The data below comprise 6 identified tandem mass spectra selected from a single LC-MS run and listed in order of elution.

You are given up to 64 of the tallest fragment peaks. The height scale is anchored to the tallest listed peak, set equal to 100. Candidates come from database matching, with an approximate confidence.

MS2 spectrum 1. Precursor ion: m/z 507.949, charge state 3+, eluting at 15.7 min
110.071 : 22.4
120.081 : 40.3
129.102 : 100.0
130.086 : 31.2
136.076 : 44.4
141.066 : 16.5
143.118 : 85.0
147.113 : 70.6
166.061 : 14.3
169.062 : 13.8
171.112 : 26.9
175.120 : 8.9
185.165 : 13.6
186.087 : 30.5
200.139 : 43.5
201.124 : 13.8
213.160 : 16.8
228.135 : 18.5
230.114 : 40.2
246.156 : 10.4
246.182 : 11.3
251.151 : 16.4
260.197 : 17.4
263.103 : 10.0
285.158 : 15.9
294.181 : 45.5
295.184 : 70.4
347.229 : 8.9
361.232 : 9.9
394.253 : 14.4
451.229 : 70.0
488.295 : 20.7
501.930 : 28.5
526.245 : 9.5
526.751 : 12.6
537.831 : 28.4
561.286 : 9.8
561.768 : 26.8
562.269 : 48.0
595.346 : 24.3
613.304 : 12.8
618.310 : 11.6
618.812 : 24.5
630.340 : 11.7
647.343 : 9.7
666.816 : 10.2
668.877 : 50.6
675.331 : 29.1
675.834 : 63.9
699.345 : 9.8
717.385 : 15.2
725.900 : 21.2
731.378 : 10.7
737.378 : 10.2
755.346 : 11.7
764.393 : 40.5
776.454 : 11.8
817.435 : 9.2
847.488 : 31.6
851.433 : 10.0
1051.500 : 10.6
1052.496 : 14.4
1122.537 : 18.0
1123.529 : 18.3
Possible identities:
1. ANFDVKASDKVTVK (prob. 0.99)
Molecular formula: C67H112N18O22 | Protein match: TonB-dependent receptor plug (Celly_2141, F0REY7)
Annotated peaks:
110.071 : 22.4 n/a
120.081 : 40.3 imm. F
129.102 : 100.0 y1-H2O
130.086 : 31.2 y1-NH3
136.076 : 44.4 n/a
141.066 : 16.5 n/a
143.118 : 85.0 n/a
147.113 : 70.6 y1
166.061 : 14.3 n/a
169.062 : 13.8 b2-NH3
171.112 : 26.9 n/a
175.120 : 8.9 n/a
185.165 : 13.6 n/a
186.087 : 30.5 b2
200.139 : 43.5 n/a
201.124 : 13.8 n/a
213.160 : 16.8 n/a
228.135 : 18.5 n/a
230.114 : 40.2 n/a
246.156 : 10.4 n/a
246.182 : 11.3 y2
251.151 : 16.4 n/a
260.197 : 17.4 n/a
263.103 : 10.0 n/a
285.158 : 15.9 n/a
294.181 : 45.5 n/a
295.184 : 70.4 n/a
347.229 : 8.9 y3
361.232 : 9.9 n/a
394.253 : 14.4 n/a
451.229 : 70.0 n/a
488.295 : 20.7 y9 2+
501.930 : 28.5 n/a
526.245 : 9.5 n/a
526.751 : 12.6 n/a
537.831 : 28.4 y10 2+
561.286 : 9.8 n/a
561.768 : 26.8 n/a
562.269 : 48.0 n/a
595.346 : 24.3 y11 2+
613.304 : 12.8 n/a
618.310 : 11.6 n/a
618.812 : 24.5 n/a
630.340 : 11.7 n/a
647.343 : 9.7 n/a
666.816 : 10.2 n/a
668.877 : 50.6 y12 2+
675.331 : 29.1 n/a
675.834 : 63.9 n/a
699.345 : 9.8 n/a
717.385 : 15.2 y13-NH3 2+
725.900 : 21.2 y13 2+
731.378 : 10.7 n/a
737.378 : 10.2 n/a
755.346 : 11.7 n/a
764.393 : 40.5 n/a
776.454 : 11.8 y7
817.435 : 9.2 n/a
847.488 : 31.6 y8
851.433 : 10.0 n/a
1051.500 : 10.6 n/a
1052.496 : 14.4 n/a
1122.537 : 18.0 n/a
1123.529 : 18.3 n/a

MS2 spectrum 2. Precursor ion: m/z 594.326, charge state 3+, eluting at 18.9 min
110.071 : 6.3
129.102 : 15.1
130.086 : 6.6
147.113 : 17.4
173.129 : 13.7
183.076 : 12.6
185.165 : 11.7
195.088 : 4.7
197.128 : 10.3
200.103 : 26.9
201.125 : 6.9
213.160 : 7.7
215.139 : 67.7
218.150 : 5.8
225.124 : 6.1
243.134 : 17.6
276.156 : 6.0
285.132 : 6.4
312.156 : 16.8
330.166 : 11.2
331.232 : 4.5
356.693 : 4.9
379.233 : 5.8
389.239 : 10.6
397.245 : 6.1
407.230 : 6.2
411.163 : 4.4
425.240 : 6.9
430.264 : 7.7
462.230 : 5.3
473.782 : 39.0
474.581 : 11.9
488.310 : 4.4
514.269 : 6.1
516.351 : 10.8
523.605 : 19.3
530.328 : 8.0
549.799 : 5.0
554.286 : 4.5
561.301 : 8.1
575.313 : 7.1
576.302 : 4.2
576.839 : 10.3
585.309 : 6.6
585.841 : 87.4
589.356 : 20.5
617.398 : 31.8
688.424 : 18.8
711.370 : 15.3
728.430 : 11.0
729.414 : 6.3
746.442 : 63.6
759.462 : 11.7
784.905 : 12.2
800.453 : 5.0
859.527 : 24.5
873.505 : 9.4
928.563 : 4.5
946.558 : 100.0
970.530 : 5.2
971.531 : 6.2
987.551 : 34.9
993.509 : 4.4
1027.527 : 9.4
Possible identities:
1. VLFHEKPFAHINGSGK (prob. 0.90)
Molecular formula: C83H125N23O21 | Protein match: Glutamine synthetase catalytic region (Celly_2397, F0RH10)
Annotated peaks:
110.071 : 6.3 imm. H
129.102 : 15.1 y1-H2O
130.086 : 6.6 y1-NH3
147.113 : 17.4 y1
173.129 : 13.7 n/a
183.076 : 12.6 n/a
185.165 : 11.7 a2
195.088 : 4.7 n/a
197.128 : 10.3 n/a
200.103 : 26.9 n/a
201.125 : 6.9 n/a
213.160 : 7.7 b2
215.139 : 67.7 n/a
218.150 : 5.8 n/a
225.124 : 6.1 n/a
243.134 : 17.6 n/a
276.156 : 6.0 n/a
285.132 : 6.4 n/a
312.156 : 16.8 n/a
330.166 : 11.2 n/a
331.232 : 4.5 n/a
356.693 : 4.9 y7 2+
379.233 : 5.8 n/a
389.239 : 10.6 n/a
397.245 : 6.1 n/a
407.230 : 6.2 n/a
411.163 : 4.4 n/a
425.240 : 6.9 n/a
430.264 : 7.7 n/a
462.230 : 5.3 y5
473.782 : 39.0 n/a
474.581 : 11.9 y13 3+
488.310 : 4.4 n/a
514.269 : 6.1 y10 2+
516.351 : 10.8 n/a
523.605 : 19.3 y14 3+
530.328 : 8.0 n/a
549.799 : 5.0 n/a
554.286 : 4.5 n/a
561.301 : 8.1 y15 3+
575.313 : 7.1 y6
576.302 : 4.2 n/a
576.839 : 10.3 n/a
585.309 : 6.6 n/a
585.841 : 87.4 n/a
589.356 : 20.5 n/a
617.398 : 31.8 n/a
688.424 : 18.8 n/a
711.370 : 15.3 y13 2+
728.430 : 11.0 n/a
729.414 : 6.3 n/a
746.442 : 63.6 n/a
759.462 : 11.7 n/a
784.905 : 12.2 y14 2+
800.453 : 5.0 n/a
859.527 : 24.5 n/a
873.505 : 9.4 n/a
928.563 : 4.5 n/a
946.558 : 100.0 n/a
970.530 : 5.2 n/a
971.531 : 6.2 n/a
987.551 : 34.9 n/a
993.509 : 4.4 n/a
1027.527 : 9.4 y10
Likely also present: AQNNAVTVLEK, charge 2, m/z 593.83; its peaks: b2 200.103, y2 276.156, y3 389.239, y4 488.310, y5 589.356, y6 688.424, y7 759.462, y8 873.505, y9 987.551

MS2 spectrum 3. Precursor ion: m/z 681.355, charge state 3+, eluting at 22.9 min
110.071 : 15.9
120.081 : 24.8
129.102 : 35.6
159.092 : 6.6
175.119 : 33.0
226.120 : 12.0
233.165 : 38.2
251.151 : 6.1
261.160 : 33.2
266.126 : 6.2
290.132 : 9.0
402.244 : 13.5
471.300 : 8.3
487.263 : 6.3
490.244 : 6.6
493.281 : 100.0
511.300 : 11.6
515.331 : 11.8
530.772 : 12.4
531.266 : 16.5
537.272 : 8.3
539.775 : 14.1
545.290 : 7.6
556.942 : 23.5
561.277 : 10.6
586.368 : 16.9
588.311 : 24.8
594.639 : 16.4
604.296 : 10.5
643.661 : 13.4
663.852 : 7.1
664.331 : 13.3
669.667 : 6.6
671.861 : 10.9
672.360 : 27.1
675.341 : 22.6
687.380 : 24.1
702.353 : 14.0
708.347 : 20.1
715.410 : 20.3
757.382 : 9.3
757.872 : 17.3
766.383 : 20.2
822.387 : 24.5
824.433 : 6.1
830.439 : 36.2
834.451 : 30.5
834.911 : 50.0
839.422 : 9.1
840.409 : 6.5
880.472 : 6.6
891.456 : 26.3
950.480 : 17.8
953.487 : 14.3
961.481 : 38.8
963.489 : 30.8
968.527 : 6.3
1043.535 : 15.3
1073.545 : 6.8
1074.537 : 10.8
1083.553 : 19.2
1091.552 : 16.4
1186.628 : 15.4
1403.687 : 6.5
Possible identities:
1. IFIHQANEKMDEAIVQR (prob. 0.99)
Molecular formula: C89H144N26O27S | Protein match: Beta-ketoacyl-acyl-carrier-protein synthase III (Celly_2083, F0REC9)
Annotated peaks:
110.071 : 15.9 imm. H
120.081 : 24.8 imm. F
129.102 : 35.6 n/a
159.092 : 6.6 n/a
175.119 : 33.0 y1
226.120 : 12.0 n/a
233.165 : 38.2 a2
251.151 : 6.1 internal IH
261.160 : 33.2 b2
266.126 : 6.2 internal HQ
290.132 : 9.0 n/a
402.244 : 13.5 y3
471.300 : 8.3 n/a
487.263 : 6.3 n/a
490.244 : 6.6 n/a
493.281 : 100.0 n/a
511.300 : 11.6 b4
515.331 : 11.8 y4
530.772 : 12.4 n/a
531.266 : 16.5 n/a
537.272 : 8.3 n/a
539.775 : 14.1 n/a
545.290 : 7.6 y9 2+
556.942 : 23.5 y14 3+
561.277 : 10.6 n/a
586.368 : 16.9 y5
588.311 : 24.8 n/a
594.639 : 16.4 y15 3+
604.296 : 10.5 n/a
643.661 : 13.4 y16 3+
663.852 : 7.1 n/a
664.331 : 13.3 b11 2+
669.667 : 6.6 n/a
671.861 : 10.9 n/a
672.360 : 27.1 n/a
675.341 : 22.6 n/a
687.380 : 24.1 n/a
702.353 : 14.0 y12 2+
708.347 : 20.1 n/a
715.410 : 20.3 y6
757.382 : 9.3 y13-H2O 2+
757.872 : 17.3 y13-NH3 2+
766.383 : 20.2 y13 2+
822.387 : 24.5 n/a
824.433 : 6.1 n/a
830.439 : 36.2 y7
834.451 : 30.5 n/a
834.911 : 50.0 y14 2+
839.422 : 9.1 n/a
840.409 : 6.5 n/a
880.472 : 6.6 n/a
891.456 : 26.3 y15 2+
950.480 : 17.8 n/a
953.487 : 14.3 b8
961.481 : 38.8 y8
963.489 : 30.8 n/a
968.527 : 6.3 n/a
1043.535 : 15.3 n/a
1073.545 : 6.8 n/a
1074.537 : 10.8 n/a
1083.553 : 19.2 n/a
1091.552 : 16.4 n/a
1186.628 : 15.4 n/a
1403.687 : 6.5 y12
Likely also present: RFGEAFNKQEFVTTNPR, charge 3, m/z 681.01; its peaks: y4 487.263, b4 490.244, b5 561.277, y5 588.311, y6 687.380, b6 708.347, b7 822.387, y7 834.451, b8 950.480, y8 963.489, y9 1091.552

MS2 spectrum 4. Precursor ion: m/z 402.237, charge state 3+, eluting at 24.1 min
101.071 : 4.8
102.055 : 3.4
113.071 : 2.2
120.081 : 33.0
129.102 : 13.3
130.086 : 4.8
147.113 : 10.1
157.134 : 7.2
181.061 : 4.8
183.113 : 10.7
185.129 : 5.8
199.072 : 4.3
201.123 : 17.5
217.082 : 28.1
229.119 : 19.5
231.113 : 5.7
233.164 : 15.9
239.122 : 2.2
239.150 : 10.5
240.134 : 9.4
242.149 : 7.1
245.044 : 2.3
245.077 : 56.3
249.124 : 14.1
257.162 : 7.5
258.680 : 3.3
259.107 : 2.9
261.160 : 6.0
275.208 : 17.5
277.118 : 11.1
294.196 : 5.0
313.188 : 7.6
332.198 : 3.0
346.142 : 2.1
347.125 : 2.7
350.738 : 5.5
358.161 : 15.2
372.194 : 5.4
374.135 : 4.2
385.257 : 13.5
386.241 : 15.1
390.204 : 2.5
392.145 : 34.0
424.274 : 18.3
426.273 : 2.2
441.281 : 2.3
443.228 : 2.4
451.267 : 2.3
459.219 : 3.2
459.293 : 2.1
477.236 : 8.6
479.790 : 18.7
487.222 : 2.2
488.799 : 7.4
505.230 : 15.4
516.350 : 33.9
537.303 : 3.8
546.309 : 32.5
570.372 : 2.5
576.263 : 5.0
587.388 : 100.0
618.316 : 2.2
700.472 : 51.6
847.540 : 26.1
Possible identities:
1. LDEFIAIQKK (prob. 0.99)
Molecular formula: C56H93N13O16 | Protein match: Glutamine--scyllo-inositol transaminase (Celly_3038, F0RDB3)
Annotated peaks:
101.071 : 4.8 imm. Q
102.055 : 3.4 imm. E
113.071 : 2.2 n/a
120.081 : 33.0 imm. F
129.102 : 13.3 y1-H2O
130.086 : 4.8 y1-NH3
147.113 : 10.1 y1
157.134 : 7.2 internal IA-CO
181.061 : 4.8 n/a
183.113 : 10.7 n/a
185.129 : 5.8 internal IA
199.072 : 4.3 n/a
201.123 : 17.5 a2
217.082 : 28.1 internal DE-CO
229.119 : 19.5 b2
231.113 : 5.7 n/a
233.164 : 15.9 internal FI-CO
239.122 : 2.2 n/a
239.150 : 10.5 n/a
240.134 : 9.4 n/a
242.149 : 7.1 internal IQ
245.044 : 2.3 n/a
245.077 : 56.3 internal DE
249.124 : 14.1 internal EF-CO
257.162 : 7.5 internal QK
258.680 : 3.3 y4 2+
259.107 : 2.9 internal EF-H2O
261.160 : 6.0 internal FI
275.208 : 17.5 y2
277.118 : 11.1 internal EF
294.196 : 5.0 y5 2+
313.188 : 7.6 internal AIQ
332.198 : 3.0 internal FIA
346.142 : 2.1 n/a
347.125 : 2.7 n/a
350.738 : 5.5 y6 2+
358.161 : 15.2 b3
372.194 : 5.4 internal EFI-H2O
374.135 : 4.2 internal DEF-H2O
385.257 : 13.5 y3-H2O
386.241 : 15.1 y3-NH3
390.204 : 2.5 internal EFI
392.145 : 34.0 internal DEF
424.274 : 18.3 y7 2+
426.273 : 2.2 internal IAIQ
441.281 : 2.3 internal AIQK
443.228 : 2.4 n/a
451.267 : 2.3 n/a
459.219 : 3.2 n/a
459.293 : 2.1 n/a
477.236 : 8.6 a4
479.790 : 18.7 y8-H2O 2+
487.222 : 2.2 b4-H2O
488.799 : 7.4 y8 2+
505.230 : 15.4 b4
516.350 : 33.9 y4
537.303 : 3.8 y9-H2O 2+
546.309 : 32.5 y9 2+
570.372 : 2.5 n/a
576.263 : 5.0 n/a
587.388 : 100.0 y5
618.316 : 2.2 b5
700.472 : 51.6 y6
847.540 : 26.1 y7

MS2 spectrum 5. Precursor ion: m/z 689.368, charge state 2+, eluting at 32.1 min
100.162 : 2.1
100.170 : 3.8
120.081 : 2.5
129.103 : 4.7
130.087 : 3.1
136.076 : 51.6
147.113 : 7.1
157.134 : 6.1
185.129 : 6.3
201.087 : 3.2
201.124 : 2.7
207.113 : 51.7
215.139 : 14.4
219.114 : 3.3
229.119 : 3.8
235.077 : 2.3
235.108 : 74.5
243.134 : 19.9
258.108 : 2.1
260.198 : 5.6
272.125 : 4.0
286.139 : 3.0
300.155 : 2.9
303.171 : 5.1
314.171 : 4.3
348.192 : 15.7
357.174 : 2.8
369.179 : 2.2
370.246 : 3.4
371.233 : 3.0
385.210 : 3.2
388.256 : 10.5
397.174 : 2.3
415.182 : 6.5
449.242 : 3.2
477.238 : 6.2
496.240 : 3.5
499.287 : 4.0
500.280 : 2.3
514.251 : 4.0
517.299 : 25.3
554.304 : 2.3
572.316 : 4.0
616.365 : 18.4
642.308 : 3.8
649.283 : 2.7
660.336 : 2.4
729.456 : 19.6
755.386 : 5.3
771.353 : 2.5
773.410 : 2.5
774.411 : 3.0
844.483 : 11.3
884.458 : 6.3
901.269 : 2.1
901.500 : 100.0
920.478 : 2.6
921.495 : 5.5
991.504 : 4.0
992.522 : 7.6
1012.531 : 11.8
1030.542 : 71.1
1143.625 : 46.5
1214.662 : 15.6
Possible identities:
1. YALEGDLVEQIK (prob. 0.99)
Molecular formula: C62H100N14O21 | Protein match: Glyceraldehyde-3-phosphate dehydrogenase, type I (Celly_0009, F0REQ2)
Annotated peaks:
100.162 : 2.1 n/a
100.170 : 3.8 n/a
120.081 : 2.5 n/a
129.103 : 4.7 y1-H2O
130.087 : 3.1 y1-NH3
136.076 : 51.6 imm. Y
147.113 : 7.1 y1
157.134 : 6.1 internal AL-CO
185.129 : 6.3 internal AL
201.087 : 3.2 n/a
201.124 : 2.7 internal DL-CO
207.113 : 51.7 a2
215.139 : 14.4 internal LE-CO
219.114 : 3.3 n/a
229.119 : 3.8 internal DL
235.077 : 2.3 n/a
235.108 : 74.5 b2
243.134 : 19.9 internal LE
258.108 : 2.1 internal EQ
260.198 : 5.6 y2
272.125 : 4.0 n/a
286.139 : 3.0 internal GDL
300.155 : 2.9 internal LEG
303.171 : 5.1 n/a
314.171 : 4.3 internal ALE
348.192 : 15.7 b3
357.174 : 2.8 n/a
369.179 : 2.2 n/a
370.246 : 3.4 y3-H2O
371.233 : 3.0 y3-NH3
385.210 : 3.2 internal GDLV
388.256 : 10.5 y3
397.174 : 2.3 n/a
415.182 : 6.5 internal LEGD
449.242 : 3.2 a4
477.238 : 6.2 b4
496.240 : 3.5 n/a
499.287 : 4.0 y4-H2O
500.280 : 2.3 n/a
514.251 : 4.0 n/a
517.299 : 25.3 y4
554.304 : 2.3 n/a
572.316 : 4.0 y10 2+
616.365 : 18.4 y5
642.308 : 3.8 n/a
649.283 : 2.7 b6
660.336 : 2.4 n/a
729.456 : 19.6 y6
755.386 : 5.3 n/a
771.353 : 2.5 n/a
773.410 : 2.5 n/a
774.411 : 3.0 n/a
844.483 : 11.3 y7
884.458 : 6.3 n/a
901.269 : 2.1 n/a
901.500 : 100.0 y8
920.478 : 2.6 n/a
921.495 : 5.5 n/a
991.504 : 4.0 n/a
992.522 : 7.6 n/a
1012.531 : 11.8 y9-H2O
1030.542 : 71.1 y9
1143.625 : 46.5 y10
1214.662 : 15.6 y11

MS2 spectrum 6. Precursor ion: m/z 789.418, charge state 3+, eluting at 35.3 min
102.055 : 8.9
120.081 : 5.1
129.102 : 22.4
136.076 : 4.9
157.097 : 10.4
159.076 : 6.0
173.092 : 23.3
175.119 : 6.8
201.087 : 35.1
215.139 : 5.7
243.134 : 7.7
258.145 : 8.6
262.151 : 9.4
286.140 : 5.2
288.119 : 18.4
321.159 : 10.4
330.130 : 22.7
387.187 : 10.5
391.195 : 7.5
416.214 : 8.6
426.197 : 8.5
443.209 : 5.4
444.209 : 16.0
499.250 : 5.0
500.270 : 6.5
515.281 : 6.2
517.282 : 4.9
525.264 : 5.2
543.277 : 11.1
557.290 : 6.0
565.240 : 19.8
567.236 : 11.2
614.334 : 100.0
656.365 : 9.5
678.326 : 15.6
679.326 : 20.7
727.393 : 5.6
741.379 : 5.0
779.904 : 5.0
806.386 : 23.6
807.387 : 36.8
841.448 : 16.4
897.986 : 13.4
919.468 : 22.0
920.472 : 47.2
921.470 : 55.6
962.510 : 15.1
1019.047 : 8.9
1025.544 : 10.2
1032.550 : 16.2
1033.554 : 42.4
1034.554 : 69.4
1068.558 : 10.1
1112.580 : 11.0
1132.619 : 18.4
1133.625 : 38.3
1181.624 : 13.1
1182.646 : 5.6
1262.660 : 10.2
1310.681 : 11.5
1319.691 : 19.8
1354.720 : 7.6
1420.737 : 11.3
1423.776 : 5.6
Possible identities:
1. AEELELDLVEISPKADPPVC[+71.0371]K (prob. 0.90)
Protein match: Translation initiation factor IF-3 (Celly_2406, F0RHF7)
Annotated peaks:
102.055 : 8.9 imm. E
120.081 : 5.1 n/a
129.102 : 22.4 y1-H2O
136.076 : 4.9 n/a
157.097 : 10.4 n/a
159.076 : 6.0 n/a
173.092 : 23.3 a2
175.119 : 6.8 n/a
201.087 : 35.1 b2
215.139 : 5.7 n/a
243.134 : 7.7 n/a
258.145 : 8.6 n/a
262.151 : 9.4 n/a
286.140 : 5.2 n/a
288.119 : 18.4 n/a
321.159 : 10.4 y2
330.130 : 22.7 b3
387.187 : 10.5 n/a
391.195 : 7.5 n/a
416.214 : 8.6 n/a
426.197 : 8.5 n/a
443.209 : 5.4 b4
444.209 : 16.0 n/a
499.250 : 5.0 n/a
500.270 : 6.5 n/a
515.281 : 6.2 n/a
517.282 : 4.9 y4
525.264 : 5.2 n/a
543.277 : 11.1 n/a
557.290 : 6.0 n/a
565.240 : 19.8 n/a
567.236 : 11.2 n/a
614.334 : 100.0 y5
656.365 : 9.5 n/a
678.326 : 15.6 n/a
679.326 : 20.7 n/a
727.393 : 5.6 y13 2+
741.379 : 5.0 n/a
779.904 : 5.0 n/a
806.386 : 23.6 n/a
807.387 : 36.8 n/a
841.448 : 16.4 y15 2+
897.986 : 13.4 y16 2+
919.468 : 22.0 n/a
920.472 : 47.2 n/a
921.470 : 55.6 n/a
962.510 : 15.1 y17 2+
1019.047 : 8.9 y18 2+
1025.544 : 10.2 y9
1032.550 : 16.2 n/a
1033.554 : 42.4 n/a
1034.554 : 69.4 n/a
1068.558 : 10.1 n/a
1112.580 : 11.0 y10
1132.619 : 18.4 n/a
1133.625 : 38.3 n/a
1181.624 : 13.1 n/a
1182.646 : 5.6 n/a
1262.660 : 10.2 n/a
1310.681 : 11.5 n/a
1319.691 : 19.8 n/a
1354.720 : 7.6 y12
1420.737 : 11.3 b13-H2O
1423.776 : 5.6 n/a

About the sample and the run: The study covers Cellulophaga lytica and Pseudosulfitobacter pseudonitzschiae. Cells harvested from RMAR agar plates, lysed in SDS/DTT buffer by sonication, digested using protein aggregation capture on microparticles; nano-LC (nLC1000) Orbitrap Exploris 480 data-dependent MS/MS, label-free quantification with MaxQuant. Recorded for this sample: material: cells from agar colonies; medium: RMAR agar (1.2% agar). Digestion: trypsin. Instrument: Orbitrap Exploris 480 (fragmentation by HCD).